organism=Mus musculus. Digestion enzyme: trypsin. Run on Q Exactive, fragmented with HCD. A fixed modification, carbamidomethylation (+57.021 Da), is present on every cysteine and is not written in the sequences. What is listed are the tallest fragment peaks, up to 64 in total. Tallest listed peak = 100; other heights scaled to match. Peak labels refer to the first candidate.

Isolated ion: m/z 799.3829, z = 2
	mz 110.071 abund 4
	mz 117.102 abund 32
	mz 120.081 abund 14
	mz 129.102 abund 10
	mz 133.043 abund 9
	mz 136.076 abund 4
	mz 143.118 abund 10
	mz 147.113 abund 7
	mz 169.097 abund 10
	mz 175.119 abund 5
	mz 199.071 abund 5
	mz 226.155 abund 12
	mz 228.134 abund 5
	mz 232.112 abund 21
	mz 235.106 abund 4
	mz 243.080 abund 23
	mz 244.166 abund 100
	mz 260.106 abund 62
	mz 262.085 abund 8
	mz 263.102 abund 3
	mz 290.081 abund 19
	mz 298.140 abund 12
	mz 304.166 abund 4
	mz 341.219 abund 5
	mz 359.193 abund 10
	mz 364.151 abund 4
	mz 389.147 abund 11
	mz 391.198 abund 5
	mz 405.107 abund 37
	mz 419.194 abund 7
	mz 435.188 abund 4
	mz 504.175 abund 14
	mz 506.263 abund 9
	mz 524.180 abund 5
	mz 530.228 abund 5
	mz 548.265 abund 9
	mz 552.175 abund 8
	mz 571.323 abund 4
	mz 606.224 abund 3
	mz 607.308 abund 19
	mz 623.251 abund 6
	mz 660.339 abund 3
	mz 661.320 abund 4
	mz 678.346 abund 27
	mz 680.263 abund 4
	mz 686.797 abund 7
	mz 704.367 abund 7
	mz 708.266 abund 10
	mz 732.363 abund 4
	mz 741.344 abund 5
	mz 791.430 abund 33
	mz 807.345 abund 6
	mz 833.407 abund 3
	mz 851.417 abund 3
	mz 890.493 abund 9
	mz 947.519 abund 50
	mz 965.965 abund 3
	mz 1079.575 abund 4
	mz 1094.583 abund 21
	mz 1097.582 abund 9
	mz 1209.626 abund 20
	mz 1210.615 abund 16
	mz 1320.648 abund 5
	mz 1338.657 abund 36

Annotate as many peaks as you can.
- 244.166: y2
- 260.106: b2
- 947.519: y9
- 405.107: CED internal
- 1338.657: y12
- 791.430: y7
- 678.346: y6
- 1094.583: y10
- 232.112: a2
- 607.308: y5
- 290.081: CE internal
- 120.081: Imm-F
- 504.175: b4
- 226.155: y2-H2O
- 389.147: b3
- 359.193: y3
- 129.102: y1-H2O
- 708.266: b6
- 133.043: Imm-C(cam)
- 890.493: y8
- 506.263: y4
- 552.175: CEDF internal
- 262.085: CE-CO internal
- 419.194: DFGV internal
- 147.113: y1
- 341.219: GVIA internal
- 1320.648: y12-H2O
- 435.188: ATFD internal
- 304.166: FGV internal
- 661.320: y6-NH3
- 364.151: TFD internal
- 235.106: DF-CO internal
- 263.102: DF internal
- 660.339: y6-H2O

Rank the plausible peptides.
VCEDFGVIATFDPK, probability 99%

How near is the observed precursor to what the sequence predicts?
The theoretical m/z is 799.3820, which gives an error of +1.2 ppm.

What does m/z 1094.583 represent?
That's y10 at m/z 1094.583, in other words the last 10 residues (FGVIATFDPK), charge 1+.

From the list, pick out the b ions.
b2, b3, b4 and b6.

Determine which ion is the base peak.
m/z 244.166 is identified as y2, representing the last 2 residues (PK), charge 1+.